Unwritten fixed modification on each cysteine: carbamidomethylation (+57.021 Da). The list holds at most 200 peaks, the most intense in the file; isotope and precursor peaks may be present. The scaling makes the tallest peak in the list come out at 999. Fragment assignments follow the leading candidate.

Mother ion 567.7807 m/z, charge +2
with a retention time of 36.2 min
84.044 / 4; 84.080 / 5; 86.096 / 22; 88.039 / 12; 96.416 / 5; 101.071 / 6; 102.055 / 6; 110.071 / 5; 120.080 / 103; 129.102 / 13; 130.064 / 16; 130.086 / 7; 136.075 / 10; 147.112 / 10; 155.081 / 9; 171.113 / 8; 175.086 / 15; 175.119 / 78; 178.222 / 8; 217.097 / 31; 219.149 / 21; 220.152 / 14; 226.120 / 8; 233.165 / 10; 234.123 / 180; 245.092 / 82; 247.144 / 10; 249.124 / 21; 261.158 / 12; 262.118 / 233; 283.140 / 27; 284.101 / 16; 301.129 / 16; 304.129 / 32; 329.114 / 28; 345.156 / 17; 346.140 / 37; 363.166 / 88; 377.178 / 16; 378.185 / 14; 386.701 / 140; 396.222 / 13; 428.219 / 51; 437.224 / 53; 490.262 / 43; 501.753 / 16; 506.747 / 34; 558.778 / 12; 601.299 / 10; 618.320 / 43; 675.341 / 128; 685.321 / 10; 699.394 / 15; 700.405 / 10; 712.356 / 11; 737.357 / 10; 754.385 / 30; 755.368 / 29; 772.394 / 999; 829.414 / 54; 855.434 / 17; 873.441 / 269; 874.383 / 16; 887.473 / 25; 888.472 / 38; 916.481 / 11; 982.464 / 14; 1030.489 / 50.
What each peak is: 772.394 is y7, 873.441 is y8, 262.118 is b2, 234.123 is a2, 386.701 is y7++, 675.341 is y6, 120.080 is imm(F), 363.166 is b3, 245.092 is b2-NH3, 175.119 is y1, 437.224 is y8++, 428.219 is y8-H2O++, 490.262 is y4, 618.320 is y5, 346.140 is b3-NH3, 754.385 is y7-H2O, 755.368 is y7-NH3, 283.140 is int. PGQ, 86.096 is imm(L/I), 249.124 is int. FT, 345.156 is b3-H2O, 855.434 is y8-H2O, 377.178 is y3, 501.753 is y9-H2O++, 396.222 is int. PGQL, 88.039 is imm(D), 558.778 is parent-H2O++, 601.299 is y5-NH3, 155.081 is int. PG, 101.071 is imm(Q), 84.044 is imm(Q-NH3)
Leading candidate: NFTPGQLSDR
ID confidence: 99%
Other contenders: nothing close
Chemical formula: C48H75N15O17
Precursor mass error: +0.3 ppm
Share of listed intensity explained: 82%
Cleavages seen: 7 of 9
Protein: PSP protein (TGME49_314740, S8G2M6)
Position in protein: 405-414
Neutral mass: 1133.547 Da

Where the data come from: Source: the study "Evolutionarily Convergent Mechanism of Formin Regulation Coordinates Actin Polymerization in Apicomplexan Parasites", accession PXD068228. Sample organism: Toxoplasma gondii ME49. The sample: strain: ME49; extract: in-gel tryptic digest. Proteolysis: trypsin. Instrument used: Orbitrap Eclipse.